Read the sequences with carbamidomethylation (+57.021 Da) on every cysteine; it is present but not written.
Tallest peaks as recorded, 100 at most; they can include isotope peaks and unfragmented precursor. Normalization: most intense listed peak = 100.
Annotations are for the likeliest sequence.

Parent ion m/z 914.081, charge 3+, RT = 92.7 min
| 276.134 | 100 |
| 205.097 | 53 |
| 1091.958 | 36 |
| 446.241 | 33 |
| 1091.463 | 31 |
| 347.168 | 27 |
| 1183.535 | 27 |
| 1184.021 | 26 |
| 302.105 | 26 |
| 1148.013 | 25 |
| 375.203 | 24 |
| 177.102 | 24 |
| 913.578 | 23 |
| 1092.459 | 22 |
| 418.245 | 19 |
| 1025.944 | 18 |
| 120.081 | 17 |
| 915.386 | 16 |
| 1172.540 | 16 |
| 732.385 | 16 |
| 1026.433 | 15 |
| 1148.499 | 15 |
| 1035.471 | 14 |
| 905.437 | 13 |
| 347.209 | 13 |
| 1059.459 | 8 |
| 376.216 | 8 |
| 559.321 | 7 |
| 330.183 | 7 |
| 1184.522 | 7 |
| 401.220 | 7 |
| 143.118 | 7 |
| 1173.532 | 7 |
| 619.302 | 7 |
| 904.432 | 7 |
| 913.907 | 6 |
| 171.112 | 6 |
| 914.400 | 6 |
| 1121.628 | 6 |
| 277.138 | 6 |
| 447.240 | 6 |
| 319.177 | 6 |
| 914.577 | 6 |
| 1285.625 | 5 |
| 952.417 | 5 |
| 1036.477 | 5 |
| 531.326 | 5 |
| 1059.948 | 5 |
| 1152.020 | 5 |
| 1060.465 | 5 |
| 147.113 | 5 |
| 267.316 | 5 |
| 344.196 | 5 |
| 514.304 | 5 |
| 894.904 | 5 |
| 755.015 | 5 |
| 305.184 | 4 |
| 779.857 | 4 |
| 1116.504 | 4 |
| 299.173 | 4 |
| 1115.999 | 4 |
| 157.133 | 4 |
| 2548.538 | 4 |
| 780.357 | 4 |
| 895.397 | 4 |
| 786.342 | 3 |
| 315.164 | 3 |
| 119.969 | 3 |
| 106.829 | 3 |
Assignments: 276.134 -> b3; 205.097 -> b2; 1091.958 -> y21++ 13C; 446.241 -> b5; 1091.463 -> y21++; 1183.535 -> y23++; 1148.013 -> y22++; 375.203 -> b4; 177.102 -> a2; 1092.459 -> y21++ 13C2; 418.245 -> a5; 1025.944 -> y20++; 120.081 -> F immonium; 1172.540 -> y12; 732.385 -> y8; 1035.471 -> y11; 347.209 -> a4; 1059.459 -> y21-CH4SO++; 376.216 -> y4; 559.321 -> b6; 143.118 -> int(AV-CO); 619.302 -> y7; 904.432 -> y10; 171.112 -> int(AV); 277.138 -> b3 13C; 447.240 -> b5 13C; 1285.625 -> y13; 952.417 -> b9; 1036.477 -> y11 13C; 531.326 -> a6; 147.113 -> y1; 894.904 -> y18++; 305.184 -> y3; 779.857 -> y16++; 1116.504 -> y22-CH4SO++ 13C; 1115.999 -> y22-CH4SO++; 780.357 -> y16++ 13C
Shortlist:
- GFAVAIMM[Oxidation]DTEGSEIHMGDLGGEASAK (probable, 90%)
- GFAVAIM[Oxidation]MDTEGSEIHMGDLGGEASAK (outside chance, 5%)
Modifications: oxidation on M8; Calculated monoisotopic mass: 2739.2190 Da; Matched intensity: 68%; Neutral mass: 2739.221 Da; Residues whose order the peaks leave open: G1-F2, M8-D9, T10-E11, G12-E14, G18-D19, G21-E23, S25-A26

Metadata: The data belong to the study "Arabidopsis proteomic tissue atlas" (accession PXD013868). The sample was prepared from Arabidopsis thaliana. Sample details: strain: Columbia-0; genotype: wild type. Protease: trypsin. The mass spectrometer used was Q Exactive HF, with HCD as the fragmentation method.